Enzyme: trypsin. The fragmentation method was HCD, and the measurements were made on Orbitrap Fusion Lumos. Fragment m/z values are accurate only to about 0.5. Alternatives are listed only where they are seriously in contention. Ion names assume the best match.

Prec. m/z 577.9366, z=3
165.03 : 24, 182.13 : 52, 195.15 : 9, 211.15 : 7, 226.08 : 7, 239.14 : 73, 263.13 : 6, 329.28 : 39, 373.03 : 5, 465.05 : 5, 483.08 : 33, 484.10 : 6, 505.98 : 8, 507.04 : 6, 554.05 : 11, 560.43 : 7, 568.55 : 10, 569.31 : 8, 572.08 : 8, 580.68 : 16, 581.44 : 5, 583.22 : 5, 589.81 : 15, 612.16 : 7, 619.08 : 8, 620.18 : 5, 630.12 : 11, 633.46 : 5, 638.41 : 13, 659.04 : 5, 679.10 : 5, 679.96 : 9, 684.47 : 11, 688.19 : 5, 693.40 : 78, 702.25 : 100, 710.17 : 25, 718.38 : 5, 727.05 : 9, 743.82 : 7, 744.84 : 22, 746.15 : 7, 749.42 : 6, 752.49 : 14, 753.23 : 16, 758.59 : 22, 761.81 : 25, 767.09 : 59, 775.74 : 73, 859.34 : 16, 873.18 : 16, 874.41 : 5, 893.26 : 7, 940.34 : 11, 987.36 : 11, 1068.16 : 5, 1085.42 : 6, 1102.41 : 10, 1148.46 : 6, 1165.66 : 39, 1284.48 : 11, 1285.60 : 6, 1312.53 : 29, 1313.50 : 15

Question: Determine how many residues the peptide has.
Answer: Peptide length = 13 residues.

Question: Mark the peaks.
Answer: 182.13 [y1 +Y] | 329.28 [y2 +F] | 554.05 [y4 +PQ] | 710.17 [y5 +R] | 873.18 [y6 +Y] | 987.36 [y7 +N] | 1102.41 [y8 +D] | 239.14 [b2 +HT] | 483.08 [b4 +PF] | 630.12 [b5 +F] | 373.03 [b6^2 +D] | 859.34 [b7 +N] | 589.81 [b9^2 +YR] | 638.41 [b10^2 +P] | 702.25 [b11^2 +Q] | 775.74 [b12^2 +F] | 1085.42 [y8-NH3] | 465.05 [b4-H2O] | 612.16 [b5-H2O] | 580.68 [b9-H2O^2] | 693.40 [b11-H2O^2] | 211.15 [a2] | 572.08 [prec-H2O^3] | 484.10 [b4 M+1]

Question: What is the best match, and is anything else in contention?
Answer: HTPFFDNYRPQFY (0.99)